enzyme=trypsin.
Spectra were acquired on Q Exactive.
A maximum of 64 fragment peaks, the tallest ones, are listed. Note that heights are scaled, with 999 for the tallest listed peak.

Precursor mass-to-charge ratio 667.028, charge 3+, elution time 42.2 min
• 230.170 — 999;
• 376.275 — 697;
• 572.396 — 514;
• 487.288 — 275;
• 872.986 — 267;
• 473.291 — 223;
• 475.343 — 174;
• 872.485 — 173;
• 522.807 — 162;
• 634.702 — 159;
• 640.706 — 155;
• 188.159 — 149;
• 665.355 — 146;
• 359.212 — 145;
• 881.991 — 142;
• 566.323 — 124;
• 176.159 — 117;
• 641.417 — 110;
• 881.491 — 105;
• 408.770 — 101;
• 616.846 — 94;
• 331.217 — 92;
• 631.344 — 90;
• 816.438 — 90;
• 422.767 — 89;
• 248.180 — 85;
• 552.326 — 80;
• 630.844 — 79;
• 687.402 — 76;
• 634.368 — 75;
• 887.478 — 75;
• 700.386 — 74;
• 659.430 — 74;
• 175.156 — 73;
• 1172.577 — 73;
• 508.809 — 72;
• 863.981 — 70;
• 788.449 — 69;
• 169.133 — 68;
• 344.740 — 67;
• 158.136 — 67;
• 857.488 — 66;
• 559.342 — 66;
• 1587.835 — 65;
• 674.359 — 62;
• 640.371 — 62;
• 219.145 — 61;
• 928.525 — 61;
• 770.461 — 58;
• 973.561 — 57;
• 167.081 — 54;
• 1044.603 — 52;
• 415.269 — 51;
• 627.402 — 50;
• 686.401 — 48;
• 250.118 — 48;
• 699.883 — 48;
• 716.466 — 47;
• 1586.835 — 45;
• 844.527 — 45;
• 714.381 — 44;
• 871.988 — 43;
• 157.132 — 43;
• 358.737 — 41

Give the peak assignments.
y1 +K[+229.1629] at 376.275; y2 +V at 475.343; y3 +P at 572.396; b1 +[+229.1629]-E at 359.212; b2 +K[+229.1629] at 716.466; b2 2+ at 358.737; b3 +Q at 844.527; b3 2+ at 422.767; b4 +E at 973.561; b4 2+ at 487.288; b5 +A at 1044.603; b5 2+ at 522.807; b6 2+ +S at 566.323; b7 2+ +E at 630.844; y4-H3PO4 at 641.417; y5-H3PO4 at 770.461; y6-H3PO4 at 857.488; y7-H3PO4 at 928.525; b8-H3PO4 2+ at 665.355; a1 at 331.217; precursor-H3PO4 3+ at 634.368; internal K[+229.1629]QEA at 686.401; tag ion at 230.170; b7 2+ iso1 at 631.344; precursor-H3PO4 3+ iso1 at 634.702

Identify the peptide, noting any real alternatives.
[+229.1629]-EK[+229.1629]QEASES[+79.9663]PVK[+229.1629]
Match confidence: 98%
Also possible: nothing close

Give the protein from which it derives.
Forkhead box protein K2 (FOXK2, Q01167), residues 163 to 173.

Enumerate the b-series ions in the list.
b1, b2, b3, b4, b5, b6 and b7.

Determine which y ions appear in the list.
y1, y2 and y3.

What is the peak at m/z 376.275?
m/z 376.275 is assigned as y1, that is, the last residue (K), charge 1+.